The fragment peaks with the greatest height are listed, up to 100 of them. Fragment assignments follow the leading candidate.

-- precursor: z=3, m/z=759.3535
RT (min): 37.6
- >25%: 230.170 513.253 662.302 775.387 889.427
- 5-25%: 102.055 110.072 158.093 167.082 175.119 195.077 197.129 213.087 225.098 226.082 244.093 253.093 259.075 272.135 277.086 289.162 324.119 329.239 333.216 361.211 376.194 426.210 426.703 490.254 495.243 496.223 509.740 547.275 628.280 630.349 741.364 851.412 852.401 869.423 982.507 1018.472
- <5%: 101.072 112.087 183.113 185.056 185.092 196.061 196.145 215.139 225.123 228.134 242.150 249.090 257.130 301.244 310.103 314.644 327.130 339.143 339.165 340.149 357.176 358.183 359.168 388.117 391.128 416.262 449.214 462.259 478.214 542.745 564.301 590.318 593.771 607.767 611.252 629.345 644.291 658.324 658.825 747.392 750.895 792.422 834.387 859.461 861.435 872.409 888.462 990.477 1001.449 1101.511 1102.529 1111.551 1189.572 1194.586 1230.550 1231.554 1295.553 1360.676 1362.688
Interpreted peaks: y(1) +R at 175.119 | y(2) +N at 289.162 | y(3) +S at 376.194 | y(4) +H at 513.253 | y(4)^2 at 257.130 | y(5) +N[Deamidated] at 628.280 | y(5)^2 at 314.644 | y(6) +L at 741.364 | y(7) +Q at 869.423 | y(8) +I at 982.507 | y(9) +E at 1111.551 | b(1) +[TMT6plex]-M at 361.211 | b(2) +E at 490.254 | b(3) +G at 547.275 | b(4) +D at 662.302 | b(5) +L at 775.387 | b(6) +N at 889.427 | b(7) +E at 1018.472 | y(1)-NH3 at 158.093 | y(2)-NH3 at 272.135 | y(3)-H2O at 358.183 | y(3)-NH3 at 359.168 | y(4)-H2O at 495.243 | y(4)-NH3 at 496.223 | y(5)-NH3 at 611.252 | y(7)-H2O at 851.412 | y(7)-NH3 at 852.401 | y(7)-H2O^2 at 426.210 | y(7)-NH3^2 at 426.703 | y(10)-CH4SO at 1194.586 | b(4)-H2O at 644.291 | b(6)-NH3 at 872.409 | b(7)-NH3 at 1001.449 | b(8)-CH4SO at 1101.511 | b(9)-CH4SO at 1230.550 | a(1) at 333.216 | a(2) at 462.259 | a(5) at 747.392 | a(6) at 861.435 | a(7) at 990.477 | internal HS at 225.098 | internal NE-H2O at 226.082 | internal LN at 228.134 | internal IQ at 242.150 | internal NE at 244.093 | internal EM[Oxidation]-CO at 249.090 | internal N[Deamidated]H at 253.093 | internal EM[Oxidation]-H2O at 259.075 | internal EM[Oxidation] at 277.086 | internal HSN at 339.143 | internal LNE-H2O at 339.165 | internal LNE at 357.176 | internal NEM[Oxidation] at 391.128 | immonium Q at 101.072 | immonium E at 102.055 | immonium H at 110.072 | immonium R-NH3 at 112.087 | tag ion at 230.170 | b(9)-CH4SO 13C at 1231.554
Call: [TMT6plex]-MEGDLNEM[Oxidation]EIQLN[Deamidated]HSNR 99%
Formula: C89[13C]4H151N26[15N]O35S2
Precursor error: -1.1 ppm
Intensity explained: 80%
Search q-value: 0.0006
Measured neutral mass: 2275.039 Da
Residues whose order the peaks leave open: none

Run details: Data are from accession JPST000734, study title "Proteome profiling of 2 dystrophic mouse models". Organism: Mus musculus. Sample conditions: strain: C57BL/6 background; material: tibialis anterior muscle; health: mixed: healthy and Duchenne muscular dystrophy models; multiplexed genotypes: wild type, mdx, mdx52 (3 mice each); fraction: IEF fraction 23. The sample was digested using trypsin. Acquisition details: instrument Q Exactive, fragmentation HCD.